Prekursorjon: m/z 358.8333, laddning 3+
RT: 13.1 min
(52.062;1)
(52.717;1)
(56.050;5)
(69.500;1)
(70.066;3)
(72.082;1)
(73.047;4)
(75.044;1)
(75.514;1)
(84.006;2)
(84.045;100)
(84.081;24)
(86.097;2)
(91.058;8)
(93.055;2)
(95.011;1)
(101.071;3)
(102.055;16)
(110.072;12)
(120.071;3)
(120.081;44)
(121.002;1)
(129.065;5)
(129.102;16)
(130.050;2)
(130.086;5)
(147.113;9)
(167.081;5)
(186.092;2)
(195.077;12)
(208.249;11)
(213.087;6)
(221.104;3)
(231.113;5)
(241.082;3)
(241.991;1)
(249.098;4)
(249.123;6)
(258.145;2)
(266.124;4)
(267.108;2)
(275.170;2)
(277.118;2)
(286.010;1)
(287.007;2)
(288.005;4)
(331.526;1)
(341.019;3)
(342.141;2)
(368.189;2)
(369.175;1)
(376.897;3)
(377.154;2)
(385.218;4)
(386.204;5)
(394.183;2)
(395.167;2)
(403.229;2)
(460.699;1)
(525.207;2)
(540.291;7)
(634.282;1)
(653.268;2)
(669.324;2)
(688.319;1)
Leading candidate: EEFEHQQK
ID confidence: near certain, 99%
Also possible: nothing close
Modified residues: none | Formula: C46H67N13O17 | Calculated mass: 1073.4778 Da | Precursor mass error: +0.3 ppm | Explained intensity: 66% | Bonds covered: 5 of 7 | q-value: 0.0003 | Protein: Heat shock cognate 71 kDa protein (HSPA8, P11142) | Location: 590-597 | Measured neutral mass: 1073.478 Da | Order not shown by the fragments: E1-F3
Fragment annotation:
immonium E-18 84.05
immonium K-17 84.08
immonium Q 101.07
a1 102.06
immonium H 110.07
immonium F 120.08
y1-18 129.10
y1-17 130.09
y1 147.11
b2-18 241.08
y2-17 258.15
y2 275.17
int EHQ-18 377.15
y3-18 385.22
y3-17 386.20
int HQQ 394.18
int EHQ 395.17
y3 403.23
y4 540.29
y5 669.32

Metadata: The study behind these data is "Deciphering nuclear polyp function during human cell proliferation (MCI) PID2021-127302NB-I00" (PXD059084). The sample originates from Homo sapiens. The sample: material: kidney cell line; extract: streptavidin pull-down of biotinylated proteins. Digestion: trypsin. Instrument = Q Exactive HF.